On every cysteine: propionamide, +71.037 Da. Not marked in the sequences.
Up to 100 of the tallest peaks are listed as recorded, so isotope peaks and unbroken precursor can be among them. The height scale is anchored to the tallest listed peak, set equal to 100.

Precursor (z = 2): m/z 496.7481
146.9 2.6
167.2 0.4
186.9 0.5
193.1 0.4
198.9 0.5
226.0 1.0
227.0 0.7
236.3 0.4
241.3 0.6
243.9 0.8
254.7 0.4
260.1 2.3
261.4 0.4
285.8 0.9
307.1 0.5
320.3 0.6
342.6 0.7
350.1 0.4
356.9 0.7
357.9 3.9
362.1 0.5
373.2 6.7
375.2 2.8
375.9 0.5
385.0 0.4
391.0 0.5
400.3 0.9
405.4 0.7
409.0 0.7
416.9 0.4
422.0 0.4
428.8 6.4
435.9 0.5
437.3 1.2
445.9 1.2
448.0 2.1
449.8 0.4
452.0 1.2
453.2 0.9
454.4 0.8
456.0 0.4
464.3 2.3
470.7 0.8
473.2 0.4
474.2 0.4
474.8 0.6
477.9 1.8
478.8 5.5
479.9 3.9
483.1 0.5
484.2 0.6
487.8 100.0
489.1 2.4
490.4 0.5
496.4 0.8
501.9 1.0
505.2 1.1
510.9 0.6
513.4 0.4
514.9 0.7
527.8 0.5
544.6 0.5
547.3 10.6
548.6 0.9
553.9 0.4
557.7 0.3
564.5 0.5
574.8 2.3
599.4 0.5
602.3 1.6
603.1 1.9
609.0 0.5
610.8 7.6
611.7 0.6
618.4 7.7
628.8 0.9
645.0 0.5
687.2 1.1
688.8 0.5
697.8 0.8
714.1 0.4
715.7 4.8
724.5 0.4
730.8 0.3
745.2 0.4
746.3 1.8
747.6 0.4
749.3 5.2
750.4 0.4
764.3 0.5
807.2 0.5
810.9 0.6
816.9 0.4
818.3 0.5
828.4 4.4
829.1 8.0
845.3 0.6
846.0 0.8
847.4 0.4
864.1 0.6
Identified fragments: 146.9 y1 +K; 260.1 y2 +L; 373.2 y3 +L; 547.3 y4 +C; 618.4 y5 +A; 749.3 y6 +M; 357.9 b3-NH3; 828.4 b7-H2O; 829.1 b7-NH3; 487.8 precursor-H2O++; 750.4 y6 isotope
Call: QDMACLLK (99%)
Modified residues: only the fixed ones | Intensity explained: 62% | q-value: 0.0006 | Observed mass: 991.482 Da | Residues whose order the peaks leave open: Q1-D2

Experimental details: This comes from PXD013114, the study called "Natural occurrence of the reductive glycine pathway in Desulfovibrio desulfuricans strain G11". The sample was taken from Desulfovibrio falkowii. Experimental condition: strain: G11 (DSM 7057); material: cells; medium: heterotrophic (acetate/H2/CO2/sulphate); time: late exponential phase. Peptides were produced with trypsin as the protease. These are CID spectra acquired on LTQ Orbitrap. Expect fragment mass errors of up to 0.5 m/z.